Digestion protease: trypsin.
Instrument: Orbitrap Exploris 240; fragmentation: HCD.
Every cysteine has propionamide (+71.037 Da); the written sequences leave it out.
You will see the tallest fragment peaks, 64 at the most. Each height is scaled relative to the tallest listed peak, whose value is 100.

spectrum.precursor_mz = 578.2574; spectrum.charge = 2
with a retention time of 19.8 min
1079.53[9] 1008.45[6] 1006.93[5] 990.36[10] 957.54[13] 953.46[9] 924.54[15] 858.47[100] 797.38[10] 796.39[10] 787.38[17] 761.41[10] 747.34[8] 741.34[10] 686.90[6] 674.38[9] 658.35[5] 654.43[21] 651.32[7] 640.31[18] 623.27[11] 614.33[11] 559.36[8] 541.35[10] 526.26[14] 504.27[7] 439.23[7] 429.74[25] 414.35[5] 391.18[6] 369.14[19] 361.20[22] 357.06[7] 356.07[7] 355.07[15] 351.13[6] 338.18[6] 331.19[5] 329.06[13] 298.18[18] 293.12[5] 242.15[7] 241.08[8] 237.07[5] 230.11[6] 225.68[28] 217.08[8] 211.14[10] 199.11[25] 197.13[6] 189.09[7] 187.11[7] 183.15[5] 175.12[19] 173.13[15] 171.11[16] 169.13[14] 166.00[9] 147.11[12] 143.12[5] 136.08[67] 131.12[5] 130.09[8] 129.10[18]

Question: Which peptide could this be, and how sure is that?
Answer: [Gln->pyro-Glu]-QEQFNSTYR
Reliability: very strong, 99%
Next best: none in contention

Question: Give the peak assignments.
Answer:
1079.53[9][unassigned] 1008.45[6][unassigned] 1006.93[5][unassigned] 990.36[10][unassigned] 957.54[13][unassigned] 953.46[9][unassigned] 924.54[15][unassigned] 858.47[100][unassigned] 797.38[10][unassigned] 796.39[10][unassigned] 787.38[17][y6+] 761.41[10][unassigned] 747.34[8][unassigned] 741.34[10][unassigned] 686.90[6][unassigned] 674.38[9][unassigned] 658.35[5][unassigned] 654.43[21][unassigned] 651.32[7][unassigned] 640.31[18][y5+] 623.27[11][y5-NH3+] 614.33[11][unassigned] 559.36[8][unassigned] 541.35[10][unassigned] 526.26[14][y4+] 504.27[7][unassigned] 439.23[7][y3+] 429.74[25][unassigned] 414.35[5][unassigned] 391.18[6][unassigned] 369.14[19][b3+] 361.20[22][unassigned] 357.06[7][unassigned] 356.07[7][unassigned] 355.07[15][unassigned] 351.13[6][b3-H2O+] 338.18[6][y2+] 331.19[5][unassigned] 329.06[13][unassigned] 298.18[18][unassigned] 293.12[5][unassigned] 242.15[7][unassigned] 241.08[8][b2+] 237.07[5][unassigned] 230.11[6][unassigned] 225.68[28][unassigned] 217.08[8][unassigned] 211.14[10][unassigned] 199.11[25][unassigned] 197.13[6][unassigned] 189.09[7][unassigned] 187.11[7][unassigned] 183.15[5][unassigned] 175.12[19][y1+] 173.13[15][unassigned] 171.11[16][unassigned] 169.13[14][unassigned] 166.00[9][unassigned] 147.11[12][unassigned] 143.12[5][unassigned] 136.08[67][Y immonium] 131.12[5][unassigned] 130.09[8][unassigned] 129.10[18][unassigned]
Probable second peptide in the scan: TPVPSDIAISR, 2+, precursor 578.32. Ions: b2+ 199.11, b3+ 298.18, y5+ 559.36, y6+ 674.38, y8+ 858.47, y9+ 957.54